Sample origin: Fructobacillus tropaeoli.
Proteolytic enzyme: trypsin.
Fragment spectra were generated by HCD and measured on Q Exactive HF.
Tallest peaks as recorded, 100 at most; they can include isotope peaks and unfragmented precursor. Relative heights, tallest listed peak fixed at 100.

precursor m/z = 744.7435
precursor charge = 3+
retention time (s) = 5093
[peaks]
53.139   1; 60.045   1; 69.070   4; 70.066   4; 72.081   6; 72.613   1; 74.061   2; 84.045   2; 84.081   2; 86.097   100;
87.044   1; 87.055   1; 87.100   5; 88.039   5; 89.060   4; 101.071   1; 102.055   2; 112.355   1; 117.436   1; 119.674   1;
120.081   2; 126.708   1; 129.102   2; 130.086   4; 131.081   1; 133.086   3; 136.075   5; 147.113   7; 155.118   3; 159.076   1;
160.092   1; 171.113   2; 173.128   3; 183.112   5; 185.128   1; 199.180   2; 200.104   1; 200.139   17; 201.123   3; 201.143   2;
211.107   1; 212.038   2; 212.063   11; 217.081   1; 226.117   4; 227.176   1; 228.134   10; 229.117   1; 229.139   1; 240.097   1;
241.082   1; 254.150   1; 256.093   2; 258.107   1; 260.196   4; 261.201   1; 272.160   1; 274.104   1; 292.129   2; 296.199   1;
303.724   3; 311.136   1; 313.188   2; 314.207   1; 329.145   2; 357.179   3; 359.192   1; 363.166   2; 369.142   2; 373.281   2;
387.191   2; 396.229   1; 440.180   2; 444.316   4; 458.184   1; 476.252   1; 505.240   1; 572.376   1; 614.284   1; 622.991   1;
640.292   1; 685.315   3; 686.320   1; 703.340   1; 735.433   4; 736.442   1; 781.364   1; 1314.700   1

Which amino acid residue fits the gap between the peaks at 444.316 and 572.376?
Observed difference: 128.060. Matching residue: glutamine (Q). Residue mass: 128.059.

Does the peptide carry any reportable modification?
No modification to report.

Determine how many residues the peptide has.
A total of 20 residues.

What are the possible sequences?
1. NLEEQAISLIGTDIYQALIK [very strong, 99%]

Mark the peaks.
147.113 y1, 74.061 y1++, 260.196 y2, 373.281 y3, 444.316 y4, 572.376 y5, 735.433 y6, 228.134 b2, 357.179 b3, 614.284 b5, 685.315 b6, 129.102 y1-H2O, 130.086 y1-NH3, 211.107 b2-NH3, 781.364 b7-NH3, 87.055 a1, 200.139 a2, 131.081 int(GT-CO), 159.076 int(GT), 171.113 int(IG), 173.128 int(IS-CO), 183.112 int(IS-H2O), 185.128 int(AI), 199.180 int(LI-CO), 200.104 int(QA), 201.123 int(IS), 217.081 int(TD), 227.176 int(LI), 229.117 int(DI), 240.097 int(EQ-H2O), 254.150 int(AIS-H2O), 256.093 int(GTD-H2O), 258.107 int(EQ), 272.160 int(AIS), 274.104 int(GTD), 292.129 int(YQ), 311.136 int(EQA-H2O), 313.188 int(QAI), 314.207 int(ISL), 329.145 int(EQA), 363.166 int(YQA), 458.184 int(EEQA), 476.252 int(IYQA), 60.045 Imm-S, 84.045 Imm-E-H2O, 84.081 Imm-K-NH3, 86.097 Imm-L/I, 88.039 Imm-D, 101.071 Imm-Q, 102.055 Imm-E, 136.075 Imm-Y, 87.100 Imm-L/I isotope, 201.143 a2 isotope, 229.139 b2 isotope, 261.201 y2 isotope, 686.320 b6 isotope, 736.442 y6 isotope

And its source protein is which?
UDP-galactopyranose mutase (Glf) (R53137_KAKDMLNK_00475, A0ABM9MQX2), residues 142 to 161; the same sequence is also encoded elsewhere (other genes: 1).

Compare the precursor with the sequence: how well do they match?
Taking 744.7422 as the calculated m/z, the error equals +1.7 ppm.

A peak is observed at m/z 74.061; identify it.
m/z 74.061 is due to y1++, that is, the last residue (K), charge 2+.

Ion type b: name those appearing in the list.
b2, b3, b5 and b6.